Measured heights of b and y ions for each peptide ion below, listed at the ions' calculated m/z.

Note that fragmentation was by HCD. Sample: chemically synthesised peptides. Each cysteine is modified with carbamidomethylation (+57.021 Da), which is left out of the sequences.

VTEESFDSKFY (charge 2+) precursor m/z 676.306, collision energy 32
201.123[9999](b2) 182.081[5849](y1) 329.150[5639](y2)
544.277[4362](y4) 457.245[4043](y3) 893.404[2978](y7)
659.304[2553](y5) 1151.489[2340](y9) 1022.447[2021](y8)
806.372[1701](y6) 1252.537[1701](y10) 330.166[1489](b3)
459.209[1277](b4) 1023.463[958](b9) 546.241[532](b5)
1170.531[532](b10) 403.690[319](y6^2) 808.336[319](b7)
895.368[213](b8) 693.309[106](b6)

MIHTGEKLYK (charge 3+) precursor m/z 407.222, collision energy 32
147.113[9999](y1) 310.176[9999](y2) 488.267[9008](y8^2)
838.467[6371](y7) 423.260[4174](y3) 737.419[3296](y6)
382.191[2307](b3) 551.355[1758](y4) 419.737[1428](y7^2)
544.809[1208](y9^2) 245.132[989](b2) 369.213[769](y6^2)
669.302[769](b6) 276.181[439](y4^2) 483.238[439](b4)
540.260[439](b5) 680.398[439](y5) 212.134[330](y3^2)
537.276[220](b9^2) 797.397[220](b7) 975.526[220](y8)
340.703[110](y5^2) 455.744[110](b8^2)

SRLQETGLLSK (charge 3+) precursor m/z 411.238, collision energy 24
517.334[9999](y5) 485.283[5497](b4) 618.382[5297](y6)
347.229[5000](y3) 614.326[4799](b5) 234.145[3200](y2)
147.113[2900](y1) 747.425[2400](y7) 357.224[1899](b3)
307.666[1500](b5^2) 358.190[1500](b6^2) 460.313[1400](y4)
494.787[1400](y9^2) 772.395[1400](b7) 244.140[1100](b2)
243.145[900](b4^2) 309.695[800](y6^2) 386.701[700](b7^2)
885.479[500](b8) 259.171[400](y5^2)

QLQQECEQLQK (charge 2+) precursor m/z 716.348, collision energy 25
805.387[9999](y6) 934.430[9037](y7) 1062.488[8651](y8)
242.150[6923](b2) 1190.547[6728](y9) 147.113[6537](y1)
275.171[5961](y2) 370.208[5576](b3) 388.255[5385](y3)
595.777[4614](y9^2) 516.314[3654](y4) 645.357[3654](y5)
531.748[1731](y8^2) 652.319[1538](y10^2) 627.310[1346](b5)
1044.442[1346](b8) 498.267[961](b4) 1157.526[769](b9)
1285.584[577](b10) 1303.631[577](y10) 467.719[384](y7^2)
787.340[384](b6) 403.197[192](y6^2)

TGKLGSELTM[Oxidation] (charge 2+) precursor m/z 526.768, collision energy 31
166.053[9999](y1) 267.101[6899](y2) 786.436[1999](b8)
400.255[1300](b4) 887.483[1300](b9) 673.352[1200](b7)
287.171[900](b3) 380.185[700](y3) 457.277[600](b5)
159.076[400](b2) 544.309[400](b6) 444.245[300](b9^2)
766.365[300](y7) 337.179[200](b7^2) 393.721[200](b8^2)
509.228[200](y4) 653.281[200](y6) 894.460[200](y8)
951.482[200](y9) 596.260[100](y5)

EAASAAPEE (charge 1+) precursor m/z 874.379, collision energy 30
374.156[9999](y3) 445.193[2199](y4) 430.193[1600](b5)
272.124[1300](b3) 501.230[900](b6) 201.087[500](b2)
359.156[500](b4) 277.103[400](y2)

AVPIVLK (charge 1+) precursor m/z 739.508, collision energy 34
569.402[9999](y5) 381.250[4199](b4) 359.265[3501](y3)
480.318[2700](b5) 268.166[2300](b3) 260.197[1700](y2)
147.113[1300](y1) 593.402[700](b6) 171.113[400](b2)
472.349[300](y4)

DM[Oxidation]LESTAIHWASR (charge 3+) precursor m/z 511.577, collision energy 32
519.267[9999](y4) 656.326[9999](y5) 263.070[7499](b2)
514.767[6098](y9^2) 328.667[5400](y5^2) 579.289[4799](y10^2)
635.831[3899](y11^2) 333.188[3300](y3) 769.410[3100](y6)
1028.527[2800](y9) 840.448[2199](y7) 471.251[1999](y8^2)
420.727[1600](y7^2) 175.119[1400](y1) 385.209[1300](y6^2)
941.495[1200](y8) 376.154[900](b3) 262.151[800](y2)
1157.570[400](y10) 505.196[200](b4)